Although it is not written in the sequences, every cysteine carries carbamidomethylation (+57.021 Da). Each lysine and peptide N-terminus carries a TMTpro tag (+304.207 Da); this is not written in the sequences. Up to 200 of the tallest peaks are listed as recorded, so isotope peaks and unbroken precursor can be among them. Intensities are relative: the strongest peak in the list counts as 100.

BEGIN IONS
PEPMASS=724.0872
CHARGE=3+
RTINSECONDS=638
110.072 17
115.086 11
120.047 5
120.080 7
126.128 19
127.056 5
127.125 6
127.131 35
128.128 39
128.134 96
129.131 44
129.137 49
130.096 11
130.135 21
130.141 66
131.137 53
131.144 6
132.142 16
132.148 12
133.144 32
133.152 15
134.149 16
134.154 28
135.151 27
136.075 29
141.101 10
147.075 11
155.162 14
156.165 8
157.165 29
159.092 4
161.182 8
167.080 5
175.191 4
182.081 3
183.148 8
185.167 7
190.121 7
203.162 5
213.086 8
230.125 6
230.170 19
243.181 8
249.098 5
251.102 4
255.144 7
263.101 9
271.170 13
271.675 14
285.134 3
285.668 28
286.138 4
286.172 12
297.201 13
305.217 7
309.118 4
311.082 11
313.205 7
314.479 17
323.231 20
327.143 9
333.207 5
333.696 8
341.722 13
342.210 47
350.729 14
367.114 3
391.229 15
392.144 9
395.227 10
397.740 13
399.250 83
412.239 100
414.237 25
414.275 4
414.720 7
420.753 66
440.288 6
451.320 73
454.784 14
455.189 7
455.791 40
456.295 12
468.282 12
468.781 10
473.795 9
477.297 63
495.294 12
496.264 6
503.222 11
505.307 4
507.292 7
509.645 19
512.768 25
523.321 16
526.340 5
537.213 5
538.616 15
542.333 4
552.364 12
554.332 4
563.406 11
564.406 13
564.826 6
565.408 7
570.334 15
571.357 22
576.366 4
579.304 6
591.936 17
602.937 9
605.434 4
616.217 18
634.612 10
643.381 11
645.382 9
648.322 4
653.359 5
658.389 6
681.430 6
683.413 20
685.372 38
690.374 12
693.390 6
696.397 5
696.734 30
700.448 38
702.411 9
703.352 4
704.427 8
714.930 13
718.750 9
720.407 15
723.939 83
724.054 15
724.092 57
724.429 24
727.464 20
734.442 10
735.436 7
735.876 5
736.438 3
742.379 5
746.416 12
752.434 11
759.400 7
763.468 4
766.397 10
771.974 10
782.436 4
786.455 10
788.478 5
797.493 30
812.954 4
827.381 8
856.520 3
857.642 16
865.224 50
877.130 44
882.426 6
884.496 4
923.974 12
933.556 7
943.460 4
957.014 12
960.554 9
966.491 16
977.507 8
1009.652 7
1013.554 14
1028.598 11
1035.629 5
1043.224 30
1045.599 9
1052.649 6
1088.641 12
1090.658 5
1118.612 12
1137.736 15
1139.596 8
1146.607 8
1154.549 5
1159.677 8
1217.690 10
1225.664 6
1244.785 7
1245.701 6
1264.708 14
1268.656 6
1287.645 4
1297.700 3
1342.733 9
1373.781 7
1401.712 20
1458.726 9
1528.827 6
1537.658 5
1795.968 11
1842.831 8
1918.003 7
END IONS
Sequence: QHLR[+0.9840]LVFDEYLK
Probability correct: 0.90
Modifications: citrullination on R4 | Formula: C89[13C]14H162N20[15N]4O26 | Theoretical neutral mass: 2169.2443 Da | Matched intensity: 42% | Bond coverage: 9 of 11 | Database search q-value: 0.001 | Organism: Homo sapiens | Neutral mass: 2169.240 Da | Stretches of unproven order: Q1-H2, F7-D8
Interpreted peaks:
m/z 451.320: y1
m/z 564.406: y2
m/z 727.464: y3
m/z 856.520: y4
m/z 1118.612: y6
m/z 1217.690: y7
m/z 570.334: b2
m/z 285.668: b2++
m/z 683.413: b3
m/z 342.210: b3++
m/z 420.753: b4++
m/z 477.297: b5++
m/z 1052.649: b6
m/z 333.207: b3-H2O++
m/z 333.696: b3-NH3++
m/z 412.239: b4-NH3++
m/z 468.282: b5-H2O++
m/z 1035.629: b6-NH3
m/z 1297.700: b8-NH3
m/z 542.333: a2
m/z 724.092: parent+++
m/z 392.144: internal FDE
m/z 110.072: imm. H
m/z 120.080: imm. F
m/z 136.075: imm. Y
m/z 305.217: tag ion
m/z 126.128: tag reporter
m/z 127.125: tag reporter
m/z 127.131: tag reporter
m/z 128.128: tag reporter
m/z 128.134: tag reporter
m/z 129.131: tag reporter
m/z 129.137: tag reporter
m/z 130.135: tag reporter
m/z 130.141: tag reporter
m/z 131.137: tag reporter
m/z 131.144: tag reporter
m/z 132.142: tag reporter
m/z 132.148: tag reporter
m/z 133.144: tag reporter
m/z 133.152: tag reporter
m/z 134.149: tag reporter
m/z 134.154: tag reporter
m/z 135.151: tag reporter
m/z 286.172: b2++ 13C
m/z 468.781: b5-H2O++ 13C
m/z 565.408: y2 13C
m/z 724.429: parent+++ 13C

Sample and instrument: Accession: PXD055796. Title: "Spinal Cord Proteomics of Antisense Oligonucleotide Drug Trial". Origin (species): Homo sapiens. The protease used was trypsin. Fragmentation by HCD; spectra measured on Orbitrap Astral.